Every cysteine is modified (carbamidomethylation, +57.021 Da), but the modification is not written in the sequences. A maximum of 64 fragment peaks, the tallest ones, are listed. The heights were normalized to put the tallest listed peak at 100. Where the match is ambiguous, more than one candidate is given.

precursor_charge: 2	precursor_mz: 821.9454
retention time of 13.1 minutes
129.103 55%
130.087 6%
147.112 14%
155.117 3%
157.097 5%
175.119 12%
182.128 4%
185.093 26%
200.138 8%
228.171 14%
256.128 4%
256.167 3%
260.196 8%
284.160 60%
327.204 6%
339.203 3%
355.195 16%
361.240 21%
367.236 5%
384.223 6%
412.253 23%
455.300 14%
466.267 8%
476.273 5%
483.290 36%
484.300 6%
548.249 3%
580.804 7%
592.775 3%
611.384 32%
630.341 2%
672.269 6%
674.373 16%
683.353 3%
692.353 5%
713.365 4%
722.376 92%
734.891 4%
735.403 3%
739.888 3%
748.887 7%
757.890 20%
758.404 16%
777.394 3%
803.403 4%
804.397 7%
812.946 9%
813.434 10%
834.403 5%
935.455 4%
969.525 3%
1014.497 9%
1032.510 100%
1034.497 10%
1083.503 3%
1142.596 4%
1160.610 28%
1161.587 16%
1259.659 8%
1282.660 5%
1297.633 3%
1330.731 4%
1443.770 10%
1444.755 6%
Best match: KAP[Oxidation]AVKPTCPTDTLK (favoured)
Precursor neutral mass: 1641.876 Da
Fragment annotation:
129.103 y1-18
130.087 y1-17
147.112 y1
157.097 internal AP[Oxidation]-28
182.128 b2-18
185.093 internal AP[Oxidation]
200.138 b2
228.171 internal VK
256.128 internal AP[Oxidation]A
260.196 y2
284.160 internal P[Oxidation]AV
327.204 internal KPT
355.195 internal AP[Oxidation]AV
361.240 y3
384.223 b4
412.253 internal P[Oxidation]AVK
455.300 a5
466.267 b5-17
476.273 y4
483.290 b5
580.804 y10^2+
611.384 b6
630.341 y11^2+
672.269 internal PTCPTD
674.373 y6
683.353 b13-18^2+
692.353 b13^2+
713.365 y13-18^2+
722.376 y13^2+
739.888 b14-18^2+
748.887 b14^2+
757.890 y14^2+
812.946 parent-18^2+
813.434 parent-17^2+
834.403 y7
935.455 y8
969.525 b9
1014.497 y9-18
1032.510 y9
1142.596 y10-18
1160.610 y10
1259.659 y11
1282.660 b12
1443.770 y13

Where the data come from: Species sampled: Arabidopsis thaliana. The peptides come from proteins digested with trypsin. The measurements were made on Q Exactive Plus.